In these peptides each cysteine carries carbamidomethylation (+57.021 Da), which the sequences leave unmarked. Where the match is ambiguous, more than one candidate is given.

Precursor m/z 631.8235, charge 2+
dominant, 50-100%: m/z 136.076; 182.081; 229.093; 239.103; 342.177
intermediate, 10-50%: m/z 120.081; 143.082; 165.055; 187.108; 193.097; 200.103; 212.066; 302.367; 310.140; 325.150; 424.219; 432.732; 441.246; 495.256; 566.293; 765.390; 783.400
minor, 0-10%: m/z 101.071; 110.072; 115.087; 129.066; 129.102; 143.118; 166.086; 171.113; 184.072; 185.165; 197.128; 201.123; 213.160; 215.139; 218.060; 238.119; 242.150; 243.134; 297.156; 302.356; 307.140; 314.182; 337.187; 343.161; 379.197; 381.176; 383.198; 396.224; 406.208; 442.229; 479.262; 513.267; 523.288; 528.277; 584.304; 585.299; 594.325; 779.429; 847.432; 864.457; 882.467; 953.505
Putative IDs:
1. NNIVSGPTVAAGY | firm, 99%
Monoisotopic mass: 1261.6303 Da | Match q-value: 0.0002 | Protein match: Outer membrane protein assembly factor BamB (bamB, Q5X521) | Location: 101-113 | Peptide ends: one end was not made by the enzyme | Order not fixed by the main ion series: P7-T8
Assigned peaks: AG-CO internal (101.071), AA-CO internal (115.087), AG internal (129.066), Imm-Y (136.076), AA internal (143.082), VA-CO internal (143.118), VA internal (171.113), y1 (182.081), IV-CO internal (185.165), VS internal (187.108), AAG internal (200.103), TV internal (201.123), b2-NH3 (212.066), IV internal (213.160), b2 (229.093), y2 (239.103), VAA internal (242.150), y3 (310.140), a3 (314.182), b3-NH3 (325.150), b3 (342.177), SGPT internal (343.161), y4 (381.176), b4-NH3 (424.219), b4 (441.246), b5 (528.277), b6 (585.299), b8-H2O (765.390), b8 (783.400), b9-H2O (864.457), b9 (882.467), b10 (953.505)

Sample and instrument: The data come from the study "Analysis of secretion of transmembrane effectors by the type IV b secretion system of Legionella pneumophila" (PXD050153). Sampled organism(s): Legionella pneumophila. Protease for the digest: trypsin. Mass spectrometer Q Exactive, fragmentation HCD.